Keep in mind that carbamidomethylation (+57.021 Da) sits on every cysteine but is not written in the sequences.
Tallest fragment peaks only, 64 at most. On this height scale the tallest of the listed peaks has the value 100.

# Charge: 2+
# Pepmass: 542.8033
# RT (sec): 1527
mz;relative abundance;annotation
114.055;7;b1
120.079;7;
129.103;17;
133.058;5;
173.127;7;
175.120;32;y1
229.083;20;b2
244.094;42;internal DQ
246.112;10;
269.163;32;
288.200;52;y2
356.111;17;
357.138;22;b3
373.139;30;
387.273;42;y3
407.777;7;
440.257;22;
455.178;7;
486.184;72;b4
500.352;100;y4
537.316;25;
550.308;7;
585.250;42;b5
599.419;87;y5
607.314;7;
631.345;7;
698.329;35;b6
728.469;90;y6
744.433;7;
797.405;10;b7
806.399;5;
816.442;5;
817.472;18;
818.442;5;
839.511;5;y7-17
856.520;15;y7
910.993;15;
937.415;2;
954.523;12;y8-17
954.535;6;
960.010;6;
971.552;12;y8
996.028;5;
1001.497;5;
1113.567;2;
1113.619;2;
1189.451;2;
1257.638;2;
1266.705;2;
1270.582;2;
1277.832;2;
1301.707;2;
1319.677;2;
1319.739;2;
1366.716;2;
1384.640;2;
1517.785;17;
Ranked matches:
1. (+42.01)-ADQEVLVLR (confidence 99%)
Elemental formula: C47H81N13O16 | Monoisotopic mass: 1083.5924 Da | Mass error: -0.3 ppm | Cleavages seen: 8 of 8 | Measured neutral mass: 1083.592 Da | Residues the ladder does not order: none

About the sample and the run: Experimental condition: organism: Schwanniomyces etchellsii; strain: CECT 11406; material: yeast cells. The protease used was trypsin. Instrument for these spectra: TripleTOF 6600+.